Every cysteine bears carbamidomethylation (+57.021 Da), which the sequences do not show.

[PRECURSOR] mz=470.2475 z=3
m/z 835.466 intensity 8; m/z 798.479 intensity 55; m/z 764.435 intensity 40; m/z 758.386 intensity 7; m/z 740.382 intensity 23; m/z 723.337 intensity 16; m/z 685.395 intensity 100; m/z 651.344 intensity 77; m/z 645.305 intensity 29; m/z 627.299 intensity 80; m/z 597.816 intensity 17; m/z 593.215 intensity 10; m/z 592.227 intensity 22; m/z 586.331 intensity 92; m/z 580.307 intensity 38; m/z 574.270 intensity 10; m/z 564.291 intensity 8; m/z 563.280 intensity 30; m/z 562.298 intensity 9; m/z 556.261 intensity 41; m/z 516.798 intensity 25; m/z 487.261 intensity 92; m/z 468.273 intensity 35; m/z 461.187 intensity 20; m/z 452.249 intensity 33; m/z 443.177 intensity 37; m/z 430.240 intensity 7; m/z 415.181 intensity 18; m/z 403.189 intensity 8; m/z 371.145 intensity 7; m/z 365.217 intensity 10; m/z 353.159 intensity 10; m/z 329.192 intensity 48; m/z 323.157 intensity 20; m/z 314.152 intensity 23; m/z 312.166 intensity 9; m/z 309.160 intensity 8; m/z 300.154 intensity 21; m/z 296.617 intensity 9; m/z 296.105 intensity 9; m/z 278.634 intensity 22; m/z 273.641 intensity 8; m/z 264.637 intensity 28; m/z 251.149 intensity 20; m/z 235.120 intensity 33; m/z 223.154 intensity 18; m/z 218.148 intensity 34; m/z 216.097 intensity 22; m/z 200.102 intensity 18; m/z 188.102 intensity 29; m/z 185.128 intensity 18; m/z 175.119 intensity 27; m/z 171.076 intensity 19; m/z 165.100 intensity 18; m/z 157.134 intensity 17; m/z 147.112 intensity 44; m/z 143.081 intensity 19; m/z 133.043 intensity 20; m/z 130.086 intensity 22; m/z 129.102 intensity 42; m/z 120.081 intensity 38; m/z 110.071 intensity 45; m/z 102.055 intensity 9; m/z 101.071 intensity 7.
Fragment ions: 147.112 = y(1), 218.148 = y(2), 365.217 = y(3), 452.249 = y(4), 580.307 = y(5), 651.344 = y(6), 764.435 = y(7), 835.466 = y(8), 461.187 = b(4), 574.270 = b(5), 645.305 = b(6), 323.157 = b(6)^2, 758.386 = b(7), 129.102 = y(1)-H2O, 130.086 = y(1)-NH3, 562.298 = y(5)-H2O, 563.280 = y(5)-NH3, 443.177 = b(4)-H2O, 556.261 = b(5)-H2O, 278.634 = b(5)-H2O^2, 627.299 = b(6)-H2O, 314.152 = b(6)-H2O^2, 740.382 = b(7)-H2O, 102.055 = a(1), 157.134 = int IA-CO, 185.128 = int IA, 200.102 = int AQ, 223.154 = int HI-CO, 251.149 = int HI, 101.071 = immonium Q, 110.071 = immonium H, 120.081 = immonium F
Sequence: EGHHIALAQSFAK
How sure: 99%
Mods: none
Elemental formula: C63H97N19O18
Share of listed intensity explained: 51%
Order taken from the database: E1-H4
Likely co-fragmented peptide: NTCPHIVVGTPGR (3+, m/z 469.91): 175.119 = y(1), 216.097 = b(2), 329.192 = y(3), 430.240 = y(4), 487.261 = y(5), 586.331 = y(6), 685.395 = y(7), 798.479 = y(8)

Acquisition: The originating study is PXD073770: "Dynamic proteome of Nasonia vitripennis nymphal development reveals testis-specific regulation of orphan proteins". The material is from Nasonia vitripennis. The protease used was trypsin. The experiment used Q Exactive HF as its mass spectrometer.